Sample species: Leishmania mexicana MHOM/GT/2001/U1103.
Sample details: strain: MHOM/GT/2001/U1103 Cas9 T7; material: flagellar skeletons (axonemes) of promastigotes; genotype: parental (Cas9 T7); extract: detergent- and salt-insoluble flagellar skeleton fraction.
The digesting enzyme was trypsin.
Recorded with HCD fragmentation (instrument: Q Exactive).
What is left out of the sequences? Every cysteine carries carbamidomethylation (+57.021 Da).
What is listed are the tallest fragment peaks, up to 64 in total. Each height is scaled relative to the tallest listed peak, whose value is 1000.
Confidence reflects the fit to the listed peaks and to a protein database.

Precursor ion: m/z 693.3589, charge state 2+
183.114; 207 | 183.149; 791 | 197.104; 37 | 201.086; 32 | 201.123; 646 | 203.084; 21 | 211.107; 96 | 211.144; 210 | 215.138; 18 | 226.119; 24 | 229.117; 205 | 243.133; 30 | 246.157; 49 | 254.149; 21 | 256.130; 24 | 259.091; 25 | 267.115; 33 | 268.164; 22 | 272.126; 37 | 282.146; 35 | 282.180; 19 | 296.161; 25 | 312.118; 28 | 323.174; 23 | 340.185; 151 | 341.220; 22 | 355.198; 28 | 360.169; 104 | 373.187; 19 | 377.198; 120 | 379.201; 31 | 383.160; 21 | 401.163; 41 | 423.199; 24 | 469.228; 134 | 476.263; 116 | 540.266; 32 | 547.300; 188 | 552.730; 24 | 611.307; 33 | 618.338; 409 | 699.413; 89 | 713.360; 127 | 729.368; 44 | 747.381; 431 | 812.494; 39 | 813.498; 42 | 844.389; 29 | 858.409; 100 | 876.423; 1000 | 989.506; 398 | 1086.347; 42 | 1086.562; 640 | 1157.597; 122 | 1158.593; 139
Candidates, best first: {"EVAPIEEAAVMAR": "99%"}
Mods: none; Molecular formula: C59H100N16O20S; Monoisotopic mass: 1384.7021 Da; Mass error: +0.9 ppm; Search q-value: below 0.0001; Taxon: Leishmania mexicana
Fragment annotation: internal-PI-28 = 183.15, internal-EA = 201.09, a2 = 201.12, internal-MA = 203.08, b2-18 = 211.11, internal-PI = 211.14, internal-IE-28 = 215.14, b2 = 229.12, internal-IE = 243.13, y2 = 246.16, internal-EE = 259.09, internal-VAP = 268.16, internal-EAA = 272.13, b3-18 = 282.15, internal-API = 282.18, internal-PIE = 340.19, y3-17 = 360.17, internal-AAVM = 373.19, y3 = 377.20, b4-18 = 379.20, internal-EEAA = 401.16, internal-PIEE = 469.23, y4 = 476.26, internal-PIEEA = 540.27, y5 = 547.30, internal-PIEEAA = 611.31, y6 = 618.34, y7-18 = 729.37, y7 = 747.38, y8-18 = 858.41, y8 = 876.42, y9 = 989.51, y10 = 1086.56, y11 = 1157.60, y11 isotope = 1158.59